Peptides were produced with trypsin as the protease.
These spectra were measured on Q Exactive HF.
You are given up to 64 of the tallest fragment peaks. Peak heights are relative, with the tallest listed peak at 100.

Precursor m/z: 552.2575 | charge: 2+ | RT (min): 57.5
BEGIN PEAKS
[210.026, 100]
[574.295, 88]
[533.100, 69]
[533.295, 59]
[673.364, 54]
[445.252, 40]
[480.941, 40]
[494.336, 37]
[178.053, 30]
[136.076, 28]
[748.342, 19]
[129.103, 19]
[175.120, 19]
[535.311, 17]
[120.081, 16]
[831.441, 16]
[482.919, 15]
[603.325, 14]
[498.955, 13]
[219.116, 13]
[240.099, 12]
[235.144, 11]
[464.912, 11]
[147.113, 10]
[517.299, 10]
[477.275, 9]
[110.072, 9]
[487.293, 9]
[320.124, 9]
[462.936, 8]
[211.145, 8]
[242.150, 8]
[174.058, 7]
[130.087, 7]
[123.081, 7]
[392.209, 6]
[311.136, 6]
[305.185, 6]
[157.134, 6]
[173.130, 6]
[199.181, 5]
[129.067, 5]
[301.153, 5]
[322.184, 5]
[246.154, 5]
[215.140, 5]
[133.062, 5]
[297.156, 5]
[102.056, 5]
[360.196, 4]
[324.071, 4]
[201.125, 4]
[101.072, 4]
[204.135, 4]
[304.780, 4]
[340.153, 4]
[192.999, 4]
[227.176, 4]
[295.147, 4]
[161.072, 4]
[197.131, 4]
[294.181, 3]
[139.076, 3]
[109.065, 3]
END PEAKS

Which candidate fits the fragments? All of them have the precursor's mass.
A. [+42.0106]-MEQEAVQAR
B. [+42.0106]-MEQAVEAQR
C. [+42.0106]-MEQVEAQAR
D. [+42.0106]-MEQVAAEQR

Result: C, [+42.0106]-MEQVEAQAR.

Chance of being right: 0.90
Annotated peaks: [(175.120, "y1+ +R"), (246.154, "y2+ +A"), (445.252, "y4+ +AQ"), (574.295, "y5+ +E"), (673.364, "y6+ +V"), (174.058, "b1+ +[+42.0106]-M"), (392.209, "y7-H2O++"), (101.072, "Q immonium"), (102.056, "E immonium")]